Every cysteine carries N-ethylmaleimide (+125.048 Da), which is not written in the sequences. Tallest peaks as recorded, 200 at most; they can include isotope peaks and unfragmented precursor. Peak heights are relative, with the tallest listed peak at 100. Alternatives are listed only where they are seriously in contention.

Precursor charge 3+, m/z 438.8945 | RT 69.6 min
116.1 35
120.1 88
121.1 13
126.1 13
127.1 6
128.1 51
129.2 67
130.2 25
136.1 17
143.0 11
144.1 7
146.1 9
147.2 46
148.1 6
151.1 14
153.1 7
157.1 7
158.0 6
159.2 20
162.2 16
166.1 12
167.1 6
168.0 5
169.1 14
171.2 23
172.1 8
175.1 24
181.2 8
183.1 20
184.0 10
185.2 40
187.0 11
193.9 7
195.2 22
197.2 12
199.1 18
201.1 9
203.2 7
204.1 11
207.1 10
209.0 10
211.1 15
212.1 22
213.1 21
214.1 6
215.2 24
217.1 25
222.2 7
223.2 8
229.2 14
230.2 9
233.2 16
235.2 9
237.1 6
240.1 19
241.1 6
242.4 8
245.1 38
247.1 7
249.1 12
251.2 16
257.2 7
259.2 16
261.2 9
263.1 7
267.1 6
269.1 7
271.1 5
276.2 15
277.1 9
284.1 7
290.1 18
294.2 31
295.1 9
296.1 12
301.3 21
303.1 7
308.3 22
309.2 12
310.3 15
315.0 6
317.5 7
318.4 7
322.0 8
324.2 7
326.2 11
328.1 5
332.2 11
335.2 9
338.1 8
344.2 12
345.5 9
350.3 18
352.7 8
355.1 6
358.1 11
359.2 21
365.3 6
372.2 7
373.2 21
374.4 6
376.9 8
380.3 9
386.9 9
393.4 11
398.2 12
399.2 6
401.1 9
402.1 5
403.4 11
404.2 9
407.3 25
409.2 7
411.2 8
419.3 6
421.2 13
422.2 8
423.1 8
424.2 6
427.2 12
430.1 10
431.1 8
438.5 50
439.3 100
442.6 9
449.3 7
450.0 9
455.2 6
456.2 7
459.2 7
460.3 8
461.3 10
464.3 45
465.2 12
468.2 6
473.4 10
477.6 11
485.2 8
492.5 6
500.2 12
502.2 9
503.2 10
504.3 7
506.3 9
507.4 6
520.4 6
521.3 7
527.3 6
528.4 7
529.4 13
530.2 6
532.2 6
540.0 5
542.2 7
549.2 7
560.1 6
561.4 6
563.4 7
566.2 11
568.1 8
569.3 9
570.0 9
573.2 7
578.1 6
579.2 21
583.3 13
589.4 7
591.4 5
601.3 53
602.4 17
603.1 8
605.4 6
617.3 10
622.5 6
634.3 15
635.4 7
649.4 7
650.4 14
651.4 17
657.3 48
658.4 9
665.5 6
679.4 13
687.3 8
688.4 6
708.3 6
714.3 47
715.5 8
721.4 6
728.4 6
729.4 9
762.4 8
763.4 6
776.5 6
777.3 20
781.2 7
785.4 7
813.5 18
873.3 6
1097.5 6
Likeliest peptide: [Acetyl]-TNDEVIHGIFK, probable
PTMs: acetylation on the N-terminus
Molecular formula: C59H91N15O19
Calculated mass: 1313.6616 Da
Precursor error: +0.1 ppm
Explained intensity: 22%
Bond coverage: 8 of 10
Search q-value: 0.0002
Protein's organism: Homo sapiens
Precursor neutral mass: 1313.662 Da
Order not shown by the fragments: T1-N2, V5-I6
Fragment annotation: 147.2 = y_1, 294.2 = y_2, 407.3 = y_3, 464.3 = y_4, 813.5 = y_7, 529.4 = y_9++, 373.2 = b_3, 714.3 = b_6, 129.2 = y_1-H2O, 276.2 = y_2-H2O, 240.1 = b_2-H2O, 355.1 = b_3-H2O, 485.2 = b_4-NH3, 116.1 = a_1, 301.3 = y_5++ or b_5++, 502.2 = b_4 or b_9-H2O++, 601.3 = b_5 or y_5, 120.1 = imm. F, 374.4 = b_3 iso1, 465.2 = y_4 iso1, 715.5 = b_6 iso1

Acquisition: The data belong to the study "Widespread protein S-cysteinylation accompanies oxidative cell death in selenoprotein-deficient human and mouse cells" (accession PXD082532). Species listed for the study: Homo sapiens and Mus musculus. Sample conditions: extract: in-gel tryptic digest. The enzyme used for digestion was trypsin. MS/MS on Orbitrap Fusion Lumos, fragmentation by HCD. MS2 resolution: low (0.5 m/z tolerance).